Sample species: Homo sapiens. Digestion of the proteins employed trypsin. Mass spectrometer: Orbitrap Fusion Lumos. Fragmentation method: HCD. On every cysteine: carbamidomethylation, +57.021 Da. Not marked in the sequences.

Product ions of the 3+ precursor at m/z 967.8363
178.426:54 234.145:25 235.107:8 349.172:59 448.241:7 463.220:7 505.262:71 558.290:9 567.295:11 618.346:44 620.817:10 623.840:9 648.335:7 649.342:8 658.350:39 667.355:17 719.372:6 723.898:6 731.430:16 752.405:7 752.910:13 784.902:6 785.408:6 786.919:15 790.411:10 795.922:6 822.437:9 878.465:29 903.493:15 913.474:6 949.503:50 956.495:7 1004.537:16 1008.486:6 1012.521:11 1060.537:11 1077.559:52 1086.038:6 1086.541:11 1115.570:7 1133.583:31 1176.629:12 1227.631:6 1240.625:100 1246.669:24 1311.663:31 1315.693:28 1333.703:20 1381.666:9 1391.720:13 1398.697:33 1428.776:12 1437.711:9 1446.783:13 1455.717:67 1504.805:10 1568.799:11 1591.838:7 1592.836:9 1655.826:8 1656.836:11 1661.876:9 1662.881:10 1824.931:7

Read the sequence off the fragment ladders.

Taking the precursor at m/z 967.8363 with its charge of 3+, we get a neutral mass of 2900.487 Da.

Beginning at water plus a proton (19.018), read the y ions from the C-terminus:
y2 234.145: +215.127 = a gap that fits K + S (order open)
y3 349.172: +115.027 = D
y4 448.241: +99.069 = V
y5 505.262: +57.021 = G
y6 618.346: +113.084 = L/I
y7 731.430: +113.084 = L/I
y8 878.465: +147.035 = M(+15.99)
y9 949.503: +71.038 = A
y10 1077.559: +128.056 = Q
y11 1240.625: +163.066 = Y
y12 1311.663: +71.038 = A
y13 1398.697: +87.034 = S
y14 1455.717: +57.020 = G
y15 1568.799: +113.082 = L/I
y16 1655.826: +87.027 = S
Mass difference, last y ion to MH+: 1245.67 = a stretch of undetermined residues

The b-ion series, read from the N-terminus, with a start of 1.007 (one proton):
b2 235.107: +234.100 = a gap that fits A + Y, or F + S, or H + P (order open)
b4 463.220: +228.113 = a gap that fits D + L/I, or E + V, or M + P (order open)
b6 648.335: +185.115 = a gap that fits G + K (order open)
b7 719.372: +71.037 = A
b8 790.411: +71.039 = A
b9 903.493: +113.082 = L/I
b10 1004.537: +101.044 = T
b11 1133.583: +129.046 = E
b12 1246.669: +113.086 = L/I
b13 1333.703: +87.034 = S
b14 1446.783: +113.080 = L/I
b? 1661.876: +215.093 = a gap that fits N + T, or Q + S (order open)
b? 1824.931: +163.055 = Y

That gives {234.100}{228.113}{185.115}AALTELSLGSAYQAM(ox)LLGVD{215.127}; these steps do not settle the rest. L is written for L/I.

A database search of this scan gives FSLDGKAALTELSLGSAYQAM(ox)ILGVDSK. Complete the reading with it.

FS weighs 234.100, for the gap of 234.100.
LD weighs 228.111, for the gap of 228.113.
GK weighs 185.116, for the gap of 185.115.
SK weighs 215.127, for the gap of 215.127.
The whole peptide comes to 2900.484 Da, against 2900.487 measured.

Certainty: 0.99
Ions assigned:
234.145 → y2
235.107 → b2
349.172 → y3
448.241 → y4
463.220 → b4
505.262 → y5
558.290 → b11-H2O(2+)
567.295 → b11(2+)
618.346 → y6
620.817 → y11(2+)
623.840 → b12(2+)
648.335 → b6
658.350 → b13-H2O(2+)
667.355 → b13(2+)
719.372 → b7
723.898 → b14(2+)
731.430 → y7
752.405 → b15(2+)
784.902 → y15(2+)
785.408 → y15(2+)+i
786.919 → b16-H2O(2+)
790.411 → b8
795.922 → b16(2+)
822.437 → b17-H2O(2+)
878.465 → y8
903.493 → b9
949.503 → y9
1004.537 → b10
1012.521 → b20(2+)
1060.537 → y10-NH3
1077.559 → y10
1086.038 → b21(2+)
1086.541 → b21(2+)+i
1115.570 → b11-H2O
1133.583 → b11
1176.629 → y11-CH4SO
1227.631 → b24(2+)
1240.625 → y11
1246.669 → b12
1311.663 → y12
1315.693 → b13-H2O
1333.703 → b13
1381.666 → y13-NH3
1391.720 → y14-CH4SO
1398.697 → y13
1428.776 → b14-H2O
1437.711 → y14-H2O
1446.783 → b14
1455.717 → y14
1504.805 → y15-CH4SO
1568.799 → y15
1591.838 → y16-CH4SO
1592.836 → y16-CH4SO+i
1655.826 → y16
1656.836 → y16+i
1661.876 → b17
1662.881 → b17+i
1824.931 → b18